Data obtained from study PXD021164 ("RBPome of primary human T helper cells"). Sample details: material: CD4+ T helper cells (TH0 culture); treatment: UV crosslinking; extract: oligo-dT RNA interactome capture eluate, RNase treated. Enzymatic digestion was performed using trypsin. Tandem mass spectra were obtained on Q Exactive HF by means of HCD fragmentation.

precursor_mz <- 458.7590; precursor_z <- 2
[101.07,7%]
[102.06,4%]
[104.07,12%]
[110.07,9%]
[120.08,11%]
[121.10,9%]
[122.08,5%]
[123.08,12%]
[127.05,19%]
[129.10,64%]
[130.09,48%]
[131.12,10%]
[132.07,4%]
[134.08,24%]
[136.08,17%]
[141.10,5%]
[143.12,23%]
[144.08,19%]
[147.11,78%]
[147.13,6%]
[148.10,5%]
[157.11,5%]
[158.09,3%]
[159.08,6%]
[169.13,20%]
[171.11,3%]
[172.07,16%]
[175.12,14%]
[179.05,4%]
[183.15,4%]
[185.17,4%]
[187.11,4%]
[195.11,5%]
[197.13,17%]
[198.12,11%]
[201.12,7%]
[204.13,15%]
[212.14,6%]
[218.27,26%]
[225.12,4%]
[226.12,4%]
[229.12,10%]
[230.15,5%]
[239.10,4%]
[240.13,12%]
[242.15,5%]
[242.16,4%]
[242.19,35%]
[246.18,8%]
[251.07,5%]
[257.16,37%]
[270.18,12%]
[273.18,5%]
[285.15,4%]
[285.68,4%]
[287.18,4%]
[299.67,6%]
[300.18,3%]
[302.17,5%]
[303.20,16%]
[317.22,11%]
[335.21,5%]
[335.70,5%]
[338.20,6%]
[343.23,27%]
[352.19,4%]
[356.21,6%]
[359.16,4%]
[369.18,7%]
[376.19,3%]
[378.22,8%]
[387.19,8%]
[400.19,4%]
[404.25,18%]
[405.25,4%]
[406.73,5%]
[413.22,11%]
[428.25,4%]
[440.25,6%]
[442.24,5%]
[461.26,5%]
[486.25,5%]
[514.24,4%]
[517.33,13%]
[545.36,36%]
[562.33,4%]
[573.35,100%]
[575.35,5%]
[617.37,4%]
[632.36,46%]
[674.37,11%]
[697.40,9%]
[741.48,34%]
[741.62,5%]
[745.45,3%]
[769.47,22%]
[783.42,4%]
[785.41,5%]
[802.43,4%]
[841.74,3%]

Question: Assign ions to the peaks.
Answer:
129.10 y1-H2O
130.09 y1-NH3
144.08 a1
147.11 y1
172.07 b1
246.18 y2
257.16 a2
285.15 b2
303.20 y3
387.19 internal DITG
400.19 b3
404.25 y4
517.33 y5
632.36 y6
745.45 y7

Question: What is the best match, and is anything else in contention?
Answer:
#1 (+57.02)-NLDITGVK: 0.90